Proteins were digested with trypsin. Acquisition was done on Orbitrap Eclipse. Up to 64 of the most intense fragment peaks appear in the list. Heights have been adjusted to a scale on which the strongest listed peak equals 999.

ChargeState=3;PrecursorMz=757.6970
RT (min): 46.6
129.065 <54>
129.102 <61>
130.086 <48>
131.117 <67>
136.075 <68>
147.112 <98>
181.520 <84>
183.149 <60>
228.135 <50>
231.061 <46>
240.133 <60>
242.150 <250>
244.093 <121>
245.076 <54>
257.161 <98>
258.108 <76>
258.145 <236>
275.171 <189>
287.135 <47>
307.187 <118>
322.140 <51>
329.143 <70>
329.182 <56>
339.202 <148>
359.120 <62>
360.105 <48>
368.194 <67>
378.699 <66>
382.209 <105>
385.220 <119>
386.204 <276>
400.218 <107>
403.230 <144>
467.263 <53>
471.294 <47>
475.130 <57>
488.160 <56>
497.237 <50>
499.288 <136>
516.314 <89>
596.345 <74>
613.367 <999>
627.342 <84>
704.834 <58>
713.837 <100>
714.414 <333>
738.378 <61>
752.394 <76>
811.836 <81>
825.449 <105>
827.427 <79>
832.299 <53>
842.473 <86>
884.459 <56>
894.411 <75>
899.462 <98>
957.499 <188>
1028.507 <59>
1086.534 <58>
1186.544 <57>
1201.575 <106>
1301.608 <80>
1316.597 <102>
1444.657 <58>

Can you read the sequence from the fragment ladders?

The neutral mass is 2270.069 Da for the 3+ precursor at m/z 757.6970.

In the y series, reading runs from the C-terminus and begins at water plus a proton (19.018):
y1 147.112: +128.094 = K
y2 275.171: +128.059 = Q
y3 403.230: +128.059 = Q
y4 516.314: +113.084 = L/I
y5 613.367: +97.053 = P
y6 714.414: +101.047 = T
y7 842.473: +128.059 = Q
y8 957.499: +115.026 = D
y9 1086.534: +129.035 = E
y10 1201.575: +115.041 = D
y11 1316.597: +115.022 = D
y? 1444.657: +128.060 = a gap that may be Q, or A + G (this step gives no order)
From the end of the y ladder to the whole peptide (MH+): 826.42 = a gap of unknown composition

In the b series, reading runs from the N-terminus and begins at a proton (1.007):
b2 242.150: +241.143 = a gap that may be L/I + Q (this step gives no order)
b3 329.182: +87.032 = S
b4 400.218: +71.036 = A
b5 499.288: +99.070 = V
b6 627.342: +128.054 = Q
b8 827.427: +200.085 = a gap that may be A + E (this step gives no order)

Sequence with mass gaps: <gap 241.143>SAVQ<gap 200.085><gap 128.060>DDEDQTPLQQK. Any L could be I.

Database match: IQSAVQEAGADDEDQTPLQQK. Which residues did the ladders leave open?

241.143: IQ, 241.143 by calculation
200.085: EA, 200.080 by calculation
128.060: GA, 128.059 by calculation
Its calculated mass is 2270.066 Da, and the precursor gives 2270.069.

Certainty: very strong
Peak assignments: {"y1": 147.11, "y2": 275.17, "y3": 403.23, "y4": 516.31, "y5": 613.37, "y5++": 307.19, "y6": 714.41, "y7": 842.47, "y8": 957.50, "y9": 1086.53, "y10": 1201.58, "y11": 1316.60, "y13": 1444.66, "b2": 242.15, "b3": 329.18, "b4": 400.22, "b5": 499.29, "b6": 627.34, "b8": 827.43, "y1-H2O": 129.10, "y1-NH3": 130.09, "y2-H2O": 257.16, "y2-NH3": 258.15, "y3-H2O": 385.22, "y3-NH3": 386.20, "y5-NH3": 596.35, "y7-NH3": 825.45, "b4-H2O": 382.21, "b7-H2O": 738.38, "a5": 471.29, "internal AG": 129.07, "internal VQ": 228.14, "internal DD": 231.06, "internal DQ": 244.09, "internal DE": 245.08, "internal QE": 258.11, "internal QSA": 287.14, "internal QEA": 329.14, "internal PLQ": 339.20, "internal GADD": 359.12, "internal DDE": 360.11, "internal PLQQ": 467.26, "internal DDED": 475.13, "internal DEDQ": 488.16}